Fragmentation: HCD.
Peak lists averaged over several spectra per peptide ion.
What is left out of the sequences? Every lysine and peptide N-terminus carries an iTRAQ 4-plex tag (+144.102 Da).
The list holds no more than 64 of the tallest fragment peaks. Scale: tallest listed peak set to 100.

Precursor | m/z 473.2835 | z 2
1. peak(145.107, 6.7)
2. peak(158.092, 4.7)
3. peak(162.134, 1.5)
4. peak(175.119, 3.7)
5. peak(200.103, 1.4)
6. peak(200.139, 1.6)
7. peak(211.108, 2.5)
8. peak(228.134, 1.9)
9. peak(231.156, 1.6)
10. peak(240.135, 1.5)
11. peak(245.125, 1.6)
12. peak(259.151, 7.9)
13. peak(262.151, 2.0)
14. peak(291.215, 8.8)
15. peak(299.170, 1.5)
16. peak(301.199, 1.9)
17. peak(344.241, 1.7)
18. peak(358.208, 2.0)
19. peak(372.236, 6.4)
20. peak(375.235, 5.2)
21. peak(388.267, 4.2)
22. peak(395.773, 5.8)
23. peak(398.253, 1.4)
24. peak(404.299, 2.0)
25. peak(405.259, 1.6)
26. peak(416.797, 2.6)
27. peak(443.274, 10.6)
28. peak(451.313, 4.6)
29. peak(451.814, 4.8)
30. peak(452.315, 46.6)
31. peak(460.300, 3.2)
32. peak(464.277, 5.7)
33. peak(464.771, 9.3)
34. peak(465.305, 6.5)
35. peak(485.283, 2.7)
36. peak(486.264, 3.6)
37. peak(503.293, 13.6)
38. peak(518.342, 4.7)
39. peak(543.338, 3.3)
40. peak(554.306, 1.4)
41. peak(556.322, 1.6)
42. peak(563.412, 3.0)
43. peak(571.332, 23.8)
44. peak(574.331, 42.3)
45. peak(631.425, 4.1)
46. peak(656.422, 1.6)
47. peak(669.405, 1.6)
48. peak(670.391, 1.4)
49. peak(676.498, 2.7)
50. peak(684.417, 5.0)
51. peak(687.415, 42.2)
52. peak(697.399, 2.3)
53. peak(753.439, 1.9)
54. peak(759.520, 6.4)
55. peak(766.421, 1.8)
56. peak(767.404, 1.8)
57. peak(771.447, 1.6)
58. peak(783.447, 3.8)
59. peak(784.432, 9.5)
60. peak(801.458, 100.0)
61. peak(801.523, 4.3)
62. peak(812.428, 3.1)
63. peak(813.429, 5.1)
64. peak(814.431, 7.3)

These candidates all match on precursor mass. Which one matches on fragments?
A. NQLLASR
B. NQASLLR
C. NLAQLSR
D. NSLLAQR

C - NLAQLSR. How many b and y ions does each candidate match? 6 for A, 4 for B, 12 for C and 4 for D.

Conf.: near certain
Fragment assignments:
574.331  y5
687.415  y6
571.332  b4
503.293  y4
443.274  b3
464.771  prec-NH3²⁺
259.151  b1
145.107  intact tag
372.236  b2
464.277  prec-H2O²⁺
375.235  y3
684.417  b5
158.092  y1-NH3
175.119  y1
486.264  y4-NH3
543.338  a4
485.283  y4-H2O
358.208  y3-NH3
262.151  y2
753.439  b6-H2O
344.241  a2
231.156  a1
669.405  y6-H2O
771.447  b6
656.422  a5
556.322  y5-H2O
245.125  y2-NH3
554.306  b4-NH3
670.391  y6-NH3
200.103  AQ internal